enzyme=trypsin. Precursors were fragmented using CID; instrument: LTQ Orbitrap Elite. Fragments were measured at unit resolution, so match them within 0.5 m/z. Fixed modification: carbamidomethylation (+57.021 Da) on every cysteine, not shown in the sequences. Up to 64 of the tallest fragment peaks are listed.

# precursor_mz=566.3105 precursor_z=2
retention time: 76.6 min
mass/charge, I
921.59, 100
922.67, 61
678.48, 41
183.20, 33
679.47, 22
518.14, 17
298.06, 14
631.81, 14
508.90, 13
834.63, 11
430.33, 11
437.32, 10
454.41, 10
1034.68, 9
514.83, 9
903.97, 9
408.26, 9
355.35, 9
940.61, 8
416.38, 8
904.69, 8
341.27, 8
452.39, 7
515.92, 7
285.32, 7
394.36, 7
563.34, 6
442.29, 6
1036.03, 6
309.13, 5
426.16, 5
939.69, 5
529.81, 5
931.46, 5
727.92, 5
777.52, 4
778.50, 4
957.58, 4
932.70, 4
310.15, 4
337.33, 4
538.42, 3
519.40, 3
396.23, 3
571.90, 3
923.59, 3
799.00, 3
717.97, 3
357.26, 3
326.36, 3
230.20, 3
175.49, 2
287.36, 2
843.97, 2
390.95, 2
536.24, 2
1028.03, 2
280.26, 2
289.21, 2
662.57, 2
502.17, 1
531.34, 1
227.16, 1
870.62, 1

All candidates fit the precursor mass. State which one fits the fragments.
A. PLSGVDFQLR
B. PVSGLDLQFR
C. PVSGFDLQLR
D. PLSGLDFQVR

A

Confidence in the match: very high
What each peak is: [(183.20, "a2"), (280.26, "b3-H2O"), (337.33, "b4-H2O"), (355.35, "b4"), (416.38, "y3"), (437.32, "b5-NH3"), (454.41, "b5"), (508.90, "y9-H2O++"), (518.14, "y9++"), (563.34, "y4"), (678.48, "y5"), (679.47, "y5 M+1"), (777.52, "y6"), (834.63, "y7"), (921.59, "y8"), (922.67, "y8 M+1"), (939.69, "b9-H2O"), (940.61, "b9-NH3"), (957.58, "b9"), (1034.68, "y9")]